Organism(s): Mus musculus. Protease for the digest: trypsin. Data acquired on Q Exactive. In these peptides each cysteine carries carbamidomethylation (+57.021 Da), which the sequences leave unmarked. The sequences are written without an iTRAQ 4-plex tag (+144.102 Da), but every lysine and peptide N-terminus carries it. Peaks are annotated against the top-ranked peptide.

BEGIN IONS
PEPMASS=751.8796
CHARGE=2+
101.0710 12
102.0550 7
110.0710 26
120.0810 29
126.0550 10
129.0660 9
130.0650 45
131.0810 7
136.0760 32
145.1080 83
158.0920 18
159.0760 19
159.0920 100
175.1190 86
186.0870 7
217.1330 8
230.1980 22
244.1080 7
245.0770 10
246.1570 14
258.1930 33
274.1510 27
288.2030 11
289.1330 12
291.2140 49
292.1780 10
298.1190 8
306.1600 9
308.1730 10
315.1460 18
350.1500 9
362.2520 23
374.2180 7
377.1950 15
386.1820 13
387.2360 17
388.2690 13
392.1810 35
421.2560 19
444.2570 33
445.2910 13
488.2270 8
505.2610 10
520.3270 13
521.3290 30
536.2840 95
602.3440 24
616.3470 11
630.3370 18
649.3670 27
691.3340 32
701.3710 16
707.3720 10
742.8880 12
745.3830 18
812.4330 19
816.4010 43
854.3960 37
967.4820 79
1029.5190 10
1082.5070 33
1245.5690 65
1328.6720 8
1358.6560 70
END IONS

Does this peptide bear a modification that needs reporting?
None to report.

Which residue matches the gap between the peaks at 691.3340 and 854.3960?
A residue mass of 163.0633, that of tyrosine (Y), matches the observed gap of 163.0620.

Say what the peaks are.
- y1, 175.12
- y2, 306.16
- y3, 377.20
- y5, 691.33
- y6, 854.40
- y7, 967.48
- y8, 1082.51
- y9, 1245.57
- b1, 258.19
- b2, 421.26
- b3, 536.28
- b4, 649.37
- b5, 812.43
- y1-NH3, 158.09
- y2-NH3, 289.13
- y4-NH3, 488.23
- a1, 230.20
- int WQ, 315.15
- int YW, 350.15
- int WQA, 386.18
- int YDL, 392.18
- imm. Q, 101.07
- imm. Y, 136.08
- imm. W, 159.09
- tag ion, 145.11

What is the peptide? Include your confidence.
LYDLYWQAMR
How sure: 99%

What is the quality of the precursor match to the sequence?
The error is -4.2 ppm relative to the theoretical m/z of 751.8828.

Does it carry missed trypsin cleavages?
The peptide contains none.

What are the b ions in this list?
b1, b2, b3, b4 and b5.

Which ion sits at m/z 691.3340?
The annotation at m/z 691.3340 is y5, which stands for the last 5 residues (WQAMR), charge 1+.